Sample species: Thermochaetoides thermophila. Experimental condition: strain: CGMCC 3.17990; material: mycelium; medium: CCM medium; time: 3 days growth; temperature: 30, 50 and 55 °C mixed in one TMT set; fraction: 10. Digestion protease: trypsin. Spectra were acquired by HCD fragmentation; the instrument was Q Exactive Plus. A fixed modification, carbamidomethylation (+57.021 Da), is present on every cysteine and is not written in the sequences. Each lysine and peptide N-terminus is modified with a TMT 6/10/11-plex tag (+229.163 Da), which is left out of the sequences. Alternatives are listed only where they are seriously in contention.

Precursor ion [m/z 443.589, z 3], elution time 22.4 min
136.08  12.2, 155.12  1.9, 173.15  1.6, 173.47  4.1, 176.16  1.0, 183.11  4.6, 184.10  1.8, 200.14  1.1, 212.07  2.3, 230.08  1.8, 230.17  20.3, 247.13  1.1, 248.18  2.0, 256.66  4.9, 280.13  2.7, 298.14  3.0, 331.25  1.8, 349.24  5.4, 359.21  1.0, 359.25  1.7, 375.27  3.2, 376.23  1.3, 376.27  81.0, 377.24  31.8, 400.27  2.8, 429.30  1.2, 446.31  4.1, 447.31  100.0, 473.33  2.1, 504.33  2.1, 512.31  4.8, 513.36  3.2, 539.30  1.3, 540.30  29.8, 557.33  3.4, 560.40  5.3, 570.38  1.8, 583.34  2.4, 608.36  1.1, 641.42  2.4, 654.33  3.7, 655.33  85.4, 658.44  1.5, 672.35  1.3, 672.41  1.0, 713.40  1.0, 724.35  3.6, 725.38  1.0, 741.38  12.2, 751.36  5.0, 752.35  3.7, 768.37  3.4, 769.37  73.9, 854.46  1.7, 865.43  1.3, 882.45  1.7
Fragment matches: y1 +K 376.27; y2 +A 447.31; y3 +L 560.40; b1 +F 377.24; b2 +Y 540.30; b3 +D 655.33; b4 +N 769.37; b5 +L 882.45; y1-NH3 359.25; y2-H2O 429.30; b4-H2O 751.36; b4-NH3 752.35; b5-NH3 865.43; a1 349.24; a2 512.31; a4 741.38; a5 854.46; internal-DN 230.08; immonium Y 136.08; whole tag 230.17
Putative peptide: FYDNLAK
P(correct): 0.99
Other candidates: -
Elemental formula: C57[13C]8H99N11[15N]2O16; Calculated monoisotopic mass: 1327.7542 Da; Matched intensity: 85%; Cleavages seen: 6 of 6; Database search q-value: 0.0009; From protein: Protein transport protein SEC23 (CTHT_0066370, G0SGH7); Location: 333-339; Species: Chaetomium thermophilum; Measured neutral mass: 1327.745 Da; Order not shown by the fragments: none